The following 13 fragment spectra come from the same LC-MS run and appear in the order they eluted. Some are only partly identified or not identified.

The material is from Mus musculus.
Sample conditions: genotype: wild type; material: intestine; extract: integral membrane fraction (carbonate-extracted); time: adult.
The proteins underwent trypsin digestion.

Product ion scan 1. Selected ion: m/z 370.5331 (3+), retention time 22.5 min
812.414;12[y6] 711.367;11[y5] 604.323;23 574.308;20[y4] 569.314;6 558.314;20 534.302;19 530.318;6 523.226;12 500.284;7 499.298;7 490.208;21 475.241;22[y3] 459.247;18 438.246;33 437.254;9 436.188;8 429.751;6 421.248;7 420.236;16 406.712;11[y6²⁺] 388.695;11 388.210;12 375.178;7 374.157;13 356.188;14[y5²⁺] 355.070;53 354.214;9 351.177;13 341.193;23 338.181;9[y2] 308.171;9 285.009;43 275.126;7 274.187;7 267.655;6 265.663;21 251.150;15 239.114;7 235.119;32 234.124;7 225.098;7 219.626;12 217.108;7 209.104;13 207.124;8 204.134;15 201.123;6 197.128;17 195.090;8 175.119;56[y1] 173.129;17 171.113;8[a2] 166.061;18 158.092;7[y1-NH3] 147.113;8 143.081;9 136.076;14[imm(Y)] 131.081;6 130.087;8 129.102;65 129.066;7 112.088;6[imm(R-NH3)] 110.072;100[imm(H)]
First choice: PTVTHVHYR, very strong
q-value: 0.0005

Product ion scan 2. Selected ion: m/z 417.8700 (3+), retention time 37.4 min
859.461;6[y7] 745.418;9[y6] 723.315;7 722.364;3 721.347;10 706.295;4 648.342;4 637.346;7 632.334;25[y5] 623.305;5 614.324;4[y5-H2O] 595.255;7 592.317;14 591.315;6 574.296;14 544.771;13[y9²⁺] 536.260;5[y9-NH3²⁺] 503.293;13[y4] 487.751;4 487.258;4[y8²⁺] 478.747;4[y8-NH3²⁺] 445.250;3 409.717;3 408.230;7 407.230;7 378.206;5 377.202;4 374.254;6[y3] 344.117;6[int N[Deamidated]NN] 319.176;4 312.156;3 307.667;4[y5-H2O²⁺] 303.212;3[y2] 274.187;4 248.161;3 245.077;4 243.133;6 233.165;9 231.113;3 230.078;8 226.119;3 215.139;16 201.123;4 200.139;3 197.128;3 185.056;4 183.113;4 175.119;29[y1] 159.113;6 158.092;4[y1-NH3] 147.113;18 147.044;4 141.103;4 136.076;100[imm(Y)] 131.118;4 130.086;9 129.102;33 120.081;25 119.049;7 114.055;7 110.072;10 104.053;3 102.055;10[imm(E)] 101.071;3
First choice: YN[Deamidated]NNLEEAKR, weak; YNN[Deamidated]NLEEAKR, very weak
Positional isomers that this scan does not fully resolve.

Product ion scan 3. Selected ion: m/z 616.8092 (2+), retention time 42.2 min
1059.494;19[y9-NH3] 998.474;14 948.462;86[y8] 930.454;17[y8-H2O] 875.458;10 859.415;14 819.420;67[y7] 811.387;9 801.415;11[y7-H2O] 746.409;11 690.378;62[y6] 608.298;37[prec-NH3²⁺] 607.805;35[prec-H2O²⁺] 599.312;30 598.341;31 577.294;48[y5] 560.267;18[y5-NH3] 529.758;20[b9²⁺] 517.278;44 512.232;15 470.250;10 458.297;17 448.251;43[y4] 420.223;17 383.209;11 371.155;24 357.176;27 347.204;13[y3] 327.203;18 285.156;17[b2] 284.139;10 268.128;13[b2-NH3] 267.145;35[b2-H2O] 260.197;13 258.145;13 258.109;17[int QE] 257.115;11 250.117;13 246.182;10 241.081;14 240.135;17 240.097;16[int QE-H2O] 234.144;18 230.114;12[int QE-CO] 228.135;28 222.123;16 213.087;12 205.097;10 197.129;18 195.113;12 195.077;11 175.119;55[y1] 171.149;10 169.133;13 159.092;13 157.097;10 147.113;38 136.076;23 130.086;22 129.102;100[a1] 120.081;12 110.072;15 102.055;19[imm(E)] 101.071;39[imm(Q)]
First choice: K[Formyl]QEELETATR, weak; [Formyl]-KQEELETATR, weak
Positional isomers that this scan does not fully resolve.

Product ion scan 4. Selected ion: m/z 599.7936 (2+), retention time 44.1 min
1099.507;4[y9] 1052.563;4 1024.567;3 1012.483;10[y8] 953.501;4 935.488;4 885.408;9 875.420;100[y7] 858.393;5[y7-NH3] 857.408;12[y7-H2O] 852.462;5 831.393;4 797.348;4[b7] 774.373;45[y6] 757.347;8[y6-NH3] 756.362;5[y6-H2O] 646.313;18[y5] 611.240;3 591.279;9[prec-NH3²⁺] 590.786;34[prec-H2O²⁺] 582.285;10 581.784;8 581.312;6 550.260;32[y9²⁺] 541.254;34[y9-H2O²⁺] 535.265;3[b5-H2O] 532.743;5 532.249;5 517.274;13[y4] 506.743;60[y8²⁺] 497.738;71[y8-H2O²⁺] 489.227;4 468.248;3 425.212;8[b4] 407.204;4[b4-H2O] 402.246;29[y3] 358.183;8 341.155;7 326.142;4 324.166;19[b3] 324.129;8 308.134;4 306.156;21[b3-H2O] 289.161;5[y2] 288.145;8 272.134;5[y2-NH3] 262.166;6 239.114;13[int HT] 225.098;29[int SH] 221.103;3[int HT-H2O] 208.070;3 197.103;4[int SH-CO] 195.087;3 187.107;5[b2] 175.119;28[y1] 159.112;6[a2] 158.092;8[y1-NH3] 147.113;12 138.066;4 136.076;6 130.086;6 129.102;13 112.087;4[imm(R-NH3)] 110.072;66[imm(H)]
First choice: VSHTQEDLNR, very strong
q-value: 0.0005

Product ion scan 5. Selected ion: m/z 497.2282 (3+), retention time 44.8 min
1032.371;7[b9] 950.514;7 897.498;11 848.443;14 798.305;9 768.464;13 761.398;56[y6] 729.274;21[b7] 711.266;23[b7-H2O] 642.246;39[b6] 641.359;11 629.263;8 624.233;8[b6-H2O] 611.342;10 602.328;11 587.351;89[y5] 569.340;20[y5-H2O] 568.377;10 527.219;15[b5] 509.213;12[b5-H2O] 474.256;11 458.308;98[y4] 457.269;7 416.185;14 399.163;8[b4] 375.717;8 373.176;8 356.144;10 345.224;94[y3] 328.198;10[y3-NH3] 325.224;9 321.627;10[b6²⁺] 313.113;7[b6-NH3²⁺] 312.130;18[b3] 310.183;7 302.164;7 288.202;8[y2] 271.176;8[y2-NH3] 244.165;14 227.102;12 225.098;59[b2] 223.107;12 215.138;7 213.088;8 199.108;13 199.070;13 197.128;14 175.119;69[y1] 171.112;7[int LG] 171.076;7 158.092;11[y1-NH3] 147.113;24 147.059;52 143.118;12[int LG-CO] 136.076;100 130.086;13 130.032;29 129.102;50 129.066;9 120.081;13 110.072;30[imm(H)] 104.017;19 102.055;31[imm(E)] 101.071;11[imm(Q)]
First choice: SHSSQDSC[Propionamide]ELGIR, strong
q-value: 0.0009

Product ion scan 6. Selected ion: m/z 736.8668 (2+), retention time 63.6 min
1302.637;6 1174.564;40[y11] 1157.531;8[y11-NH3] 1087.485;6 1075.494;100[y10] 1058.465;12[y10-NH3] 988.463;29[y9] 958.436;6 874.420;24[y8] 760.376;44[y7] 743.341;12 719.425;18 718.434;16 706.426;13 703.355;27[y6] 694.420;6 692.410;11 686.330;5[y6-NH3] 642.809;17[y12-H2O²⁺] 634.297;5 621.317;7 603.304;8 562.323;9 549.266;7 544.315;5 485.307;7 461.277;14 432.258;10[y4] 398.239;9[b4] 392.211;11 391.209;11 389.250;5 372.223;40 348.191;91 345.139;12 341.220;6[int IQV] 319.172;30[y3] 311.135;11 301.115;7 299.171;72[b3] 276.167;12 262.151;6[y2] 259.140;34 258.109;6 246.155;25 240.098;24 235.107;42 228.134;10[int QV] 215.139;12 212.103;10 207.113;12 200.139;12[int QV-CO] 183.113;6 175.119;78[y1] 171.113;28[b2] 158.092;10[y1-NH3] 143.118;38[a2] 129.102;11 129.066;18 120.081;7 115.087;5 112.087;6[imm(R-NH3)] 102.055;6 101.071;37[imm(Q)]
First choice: GIQVSNNGPC[Propionamide]LGSR, moderate

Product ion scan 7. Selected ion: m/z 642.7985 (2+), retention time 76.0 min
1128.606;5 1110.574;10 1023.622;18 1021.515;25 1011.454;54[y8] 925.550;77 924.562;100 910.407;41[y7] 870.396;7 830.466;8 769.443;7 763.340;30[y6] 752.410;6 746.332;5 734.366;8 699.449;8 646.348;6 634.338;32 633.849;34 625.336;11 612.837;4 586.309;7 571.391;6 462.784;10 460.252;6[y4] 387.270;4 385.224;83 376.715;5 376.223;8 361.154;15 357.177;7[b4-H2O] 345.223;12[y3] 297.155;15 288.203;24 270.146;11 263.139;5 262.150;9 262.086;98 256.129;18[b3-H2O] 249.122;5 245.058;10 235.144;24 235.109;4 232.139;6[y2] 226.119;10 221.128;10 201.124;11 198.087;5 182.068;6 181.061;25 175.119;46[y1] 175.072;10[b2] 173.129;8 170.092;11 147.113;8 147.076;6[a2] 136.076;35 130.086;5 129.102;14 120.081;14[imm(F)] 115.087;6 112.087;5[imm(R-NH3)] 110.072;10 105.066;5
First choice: SSVTFE[Methyl]C[Carbamidomethyl]DLGR, moderate; SSVTFEC[Carbamidomethyl]D[Methyl]LGR, very weak
Positional isomers that this scan does not fully resolve.

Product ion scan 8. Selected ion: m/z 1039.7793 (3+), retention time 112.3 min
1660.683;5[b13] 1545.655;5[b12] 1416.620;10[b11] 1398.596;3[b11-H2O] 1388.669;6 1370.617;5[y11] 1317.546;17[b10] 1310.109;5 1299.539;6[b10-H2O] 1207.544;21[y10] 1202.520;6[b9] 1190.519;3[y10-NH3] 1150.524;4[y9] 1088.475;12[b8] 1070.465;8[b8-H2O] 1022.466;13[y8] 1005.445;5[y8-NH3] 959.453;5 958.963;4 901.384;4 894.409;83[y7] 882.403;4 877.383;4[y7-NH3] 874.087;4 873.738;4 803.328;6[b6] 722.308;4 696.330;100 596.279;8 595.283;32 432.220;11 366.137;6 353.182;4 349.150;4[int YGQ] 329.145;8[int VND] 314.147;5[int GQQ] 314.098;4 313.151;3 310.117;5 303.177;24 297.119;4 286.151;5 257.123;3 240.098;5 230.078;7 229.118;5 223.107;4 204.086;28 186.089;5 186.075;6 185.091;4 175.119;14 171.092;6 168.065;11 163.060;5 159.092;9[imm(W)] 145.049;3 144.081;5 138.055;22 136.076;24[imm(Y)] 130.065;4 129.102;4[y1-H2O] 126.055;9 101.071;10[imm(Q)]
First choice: ETWDDRWVNDVEDSYGQQWTYEQ[Ammonia-loss]GK, moderate

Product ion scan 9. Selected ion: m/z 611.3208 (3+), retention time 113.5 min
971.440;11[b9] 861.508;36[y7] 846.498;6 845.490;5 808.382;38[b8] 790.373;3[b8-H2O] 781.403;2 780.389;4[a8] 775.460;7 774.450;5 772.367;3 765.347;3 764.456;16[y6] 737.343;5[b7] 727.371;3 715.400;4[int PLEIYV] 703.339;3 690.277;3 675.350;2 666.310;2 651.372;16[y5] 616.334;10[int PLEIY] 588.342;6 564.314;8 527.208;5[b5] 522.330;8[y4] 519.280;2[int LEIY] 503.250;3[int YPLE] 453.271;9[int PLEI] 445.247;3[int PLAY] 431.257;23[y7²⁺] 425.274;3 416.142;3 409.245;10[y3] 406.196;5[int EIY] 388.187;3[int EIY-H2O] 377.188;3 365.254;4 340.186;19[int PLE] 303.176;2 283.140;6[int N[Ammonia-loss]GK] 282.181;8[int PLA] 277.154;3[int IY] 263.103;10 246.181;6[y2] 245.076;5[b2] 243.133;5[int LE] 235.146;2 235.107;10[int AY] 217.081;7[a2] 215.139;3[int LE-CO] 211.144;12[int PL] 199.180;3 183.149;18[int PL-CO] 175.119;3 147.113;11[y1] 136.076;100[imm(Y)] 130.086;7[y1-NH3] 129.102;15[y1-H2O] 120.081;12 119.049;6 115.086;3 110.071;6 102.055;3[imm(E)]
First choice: DEN[Ammonia-loss]GKPLAYPLEIYVK, moderate

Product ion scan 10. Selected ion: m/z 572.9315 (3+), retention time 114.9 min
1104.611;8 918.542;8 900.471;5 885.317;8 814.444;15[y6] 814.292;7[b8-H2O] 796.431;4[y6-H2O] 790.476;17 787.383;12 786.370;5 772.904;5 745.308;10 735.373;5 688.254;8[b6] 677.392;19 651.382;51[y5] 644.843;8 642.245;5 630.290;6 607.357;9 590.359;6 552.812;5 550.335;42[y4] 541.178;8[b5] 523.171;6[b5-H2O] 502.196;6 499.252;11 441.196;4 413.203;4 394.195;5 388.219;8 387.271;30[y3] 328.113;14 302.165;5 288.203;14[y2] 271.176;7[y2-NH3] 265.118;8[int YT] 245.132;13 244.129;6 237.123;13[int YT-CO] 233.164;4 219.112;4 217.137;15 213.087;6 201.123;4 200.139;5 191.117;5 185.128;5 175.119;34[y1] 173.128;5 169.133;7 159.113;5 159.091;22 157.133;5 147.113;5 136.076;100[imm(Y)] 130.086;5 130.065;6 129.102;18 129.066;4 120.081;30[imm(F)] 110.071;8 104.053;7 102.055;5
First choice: SSNLDFGSAYTYVIR and an aluminium ion in place of three protons (+23.958 Da), position not fixed by the fragments, strong

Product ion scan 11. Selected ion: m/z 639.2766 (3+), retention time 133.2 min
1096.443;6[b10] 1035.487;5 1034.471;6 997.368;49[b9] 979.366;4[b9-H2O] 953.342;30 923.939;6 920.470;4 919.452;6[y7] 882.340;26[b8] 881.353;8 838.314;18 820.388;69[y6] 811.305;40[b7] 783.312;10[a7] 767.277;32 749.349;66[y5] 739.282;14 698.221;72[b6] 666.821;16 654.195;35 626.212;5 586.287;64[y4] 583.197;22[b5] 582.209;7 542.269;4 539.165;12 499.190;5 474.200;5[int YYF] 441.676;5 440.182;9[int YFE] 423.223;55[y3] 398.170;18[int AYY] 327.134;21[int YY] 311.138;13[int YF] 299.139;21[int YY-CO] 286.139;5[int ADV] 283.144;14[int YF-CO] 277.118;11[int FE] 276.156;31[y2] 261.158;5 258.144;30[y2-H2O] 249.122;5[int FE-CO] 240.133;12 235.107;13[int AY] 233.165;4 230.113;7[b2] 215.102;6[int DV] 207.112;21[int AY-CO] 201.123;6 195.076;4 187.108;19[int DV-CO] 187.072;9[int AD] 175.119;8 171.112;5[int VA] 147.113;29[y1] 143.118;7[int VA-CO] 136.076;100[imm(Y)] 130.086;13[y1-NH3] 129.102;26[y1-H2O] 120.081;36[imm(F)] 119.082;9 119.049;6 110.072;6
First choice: TQDDVDIADVAYYFEK plus an aluminium ion in place of three protons (+23.958 Da), site not determined, strong

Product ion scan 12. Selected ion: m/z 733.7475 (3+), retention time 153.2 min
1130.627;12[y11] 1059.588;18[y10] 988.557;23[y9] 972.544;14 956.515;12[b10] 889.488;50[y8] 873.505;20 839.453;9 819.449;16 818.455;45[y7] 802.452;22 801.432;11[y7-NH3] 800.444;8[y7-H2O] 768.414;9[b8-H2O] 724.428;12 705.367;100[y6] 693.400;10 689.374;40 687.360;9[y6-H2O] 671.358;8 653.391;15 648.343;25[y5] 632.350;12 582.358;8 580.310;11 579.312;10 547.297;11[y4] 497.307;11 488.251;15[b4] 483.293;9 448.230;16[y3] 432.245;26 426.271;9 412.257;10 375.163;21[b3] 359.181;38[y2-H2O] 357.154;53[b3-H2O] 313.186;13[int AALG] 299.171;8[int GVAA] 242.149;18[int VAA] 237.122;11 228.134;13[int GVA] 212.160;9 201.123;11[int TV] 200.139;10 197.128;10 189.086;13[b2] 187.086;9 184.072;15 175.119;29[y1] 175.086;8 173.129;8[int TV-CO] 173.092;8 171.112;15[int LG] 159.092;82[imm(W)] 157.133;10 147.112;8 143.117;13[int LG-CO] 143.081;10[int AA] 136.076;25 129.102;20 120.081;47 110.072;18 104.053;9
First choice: STWLGVAALGLAAVALGTVAW[Oxidation]R, moderate

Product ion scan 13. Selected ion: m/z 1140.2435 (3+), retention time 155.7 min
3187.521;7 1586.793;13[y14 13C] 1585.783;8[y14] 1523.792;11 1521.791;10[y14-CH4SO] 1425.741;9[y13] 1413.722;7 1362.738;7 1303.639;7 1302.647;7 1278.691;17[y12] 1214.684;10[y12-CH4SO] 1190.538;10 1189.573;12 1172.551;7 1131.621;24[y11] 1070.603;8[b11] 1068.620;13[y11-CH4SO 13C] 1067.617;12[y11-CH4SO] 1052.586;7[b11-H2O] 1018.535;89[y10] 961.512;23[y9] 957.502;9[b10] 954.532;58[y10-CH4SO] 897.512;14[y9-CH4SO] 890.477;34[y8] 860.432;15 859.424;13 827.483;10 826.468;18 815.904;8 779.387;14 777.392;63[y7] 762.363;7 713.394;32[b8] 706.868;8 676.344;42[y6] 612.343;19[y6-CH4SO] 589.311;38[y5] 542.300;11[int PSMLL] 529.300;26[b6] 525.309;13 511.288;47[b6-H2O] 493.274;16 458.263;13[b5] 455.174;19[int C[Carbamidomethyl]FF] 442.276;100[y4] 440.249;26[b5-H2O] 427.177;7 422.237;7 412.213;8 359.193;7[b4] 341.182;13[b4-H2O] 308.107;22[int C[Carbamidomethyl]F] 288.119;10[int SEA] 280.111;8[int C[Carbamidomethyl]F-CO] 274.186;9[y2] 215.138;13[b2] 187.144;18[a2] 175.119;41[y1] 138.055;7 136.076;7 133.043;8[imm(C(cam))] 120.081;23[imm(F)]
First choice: TLGSVAPSMLLC[Carbamidomethyl]SLSEAIC[Carbamidomethyl]FFLGALTSM[Oxidation]PAVR with an M+3 precursor, very strong